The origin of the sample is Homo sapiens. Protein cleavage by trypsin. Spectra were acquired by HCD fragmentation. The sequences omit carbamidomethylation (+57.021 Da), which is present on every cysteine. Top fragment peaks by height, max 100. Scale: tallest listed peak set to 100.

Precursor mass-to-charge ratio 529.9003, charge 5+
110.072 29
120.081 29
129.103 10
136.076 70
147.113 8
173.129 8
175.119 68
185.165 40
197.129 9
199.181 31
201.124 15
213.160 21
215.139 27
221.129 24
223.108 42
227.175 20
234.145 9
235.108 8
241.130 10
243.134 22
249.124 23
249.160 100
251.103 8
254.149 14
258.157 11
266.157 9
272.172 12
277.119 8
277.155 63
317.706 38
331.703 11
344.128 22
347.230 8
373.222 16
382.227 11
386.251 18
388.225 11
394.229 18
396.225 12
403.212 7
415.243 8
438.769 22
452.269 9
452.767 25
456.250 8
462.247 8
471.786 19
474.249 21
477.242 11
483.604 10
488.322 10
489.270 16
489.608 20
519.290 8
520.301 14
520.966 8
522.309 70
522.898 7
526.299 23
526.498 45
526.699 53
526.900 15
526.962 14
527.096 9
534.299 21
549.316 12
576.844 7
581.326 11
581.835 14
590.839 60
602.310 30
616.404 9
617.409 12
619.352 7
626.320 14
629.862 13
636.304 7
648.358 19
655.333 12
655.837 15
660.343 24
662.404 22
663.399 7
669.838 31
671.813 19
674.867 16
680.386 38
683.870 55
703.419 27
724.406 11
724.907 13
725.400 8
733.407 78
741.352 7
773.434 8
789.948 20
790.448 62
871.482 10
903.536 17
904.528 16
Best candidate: TRKYLELYIVADHTLFLTRHR
Match probability: 0.99
Theoretical neutral mass: 2644.4602 Da
Precursor mass error: +1.9 ppm
Intensity explained: 60%
Source protein: Disintegrin and metalloproteinase domain-containing protein 33 (ADAM33, Q9BZ11)
Residues: 208-228
Species: Homo sapiens
Order not shown by the fragments: T1-R2, F16-H20
Assignments:
- y1, 175.119
- y6^2, 415.243
- y7^2, 471.786
- y8^2, 522.309
- y10^2, 648.358
- y11^2, 683.870
- y11^3, 456.250
- y13^2, 789.948
- y13^3, 526.962
- y14^2, 871.482
- y14^3, 581.326
- b2, 258.157
- b3, 386.251
- b4, 549.316
- b5, 662.404
- b5^2, 331.703
- b6^2, 396.225
- b7, 904.528
- b7^2, 452.767
- b8^2, 534.299
- b9^2, 590.839
- b9^3, 394.229
- b12^2, 733.407
- b12^3, 489.270
- y11-18^2, 674.867
- b2-17, 241.130
- b4-18^2, 266.157
- b6-18, 773.434
- b9-18^2, 581.835
- b12-18^2, 724.406
- parent-18^5, 526.299
- parent-17^5, 526.498
- int. IV-28, 185.165
- int. TL-18, 197.129
- int. IV, 213.160
- int. TL, 215.139
- int. LE, 243.134
- int. YL-28, 249.160
- int. YL, 277.155
- imm H, 110.072
- imm F, 120.081
- imm Y, 136.076
- b12^3 iso1, 489.608
- parent-17^5 iso1, 526.699
- parent-17^5 iso2, 526.900
- parent-17^5 iso3, 527.096
- b12-18^2 iso1, 724.907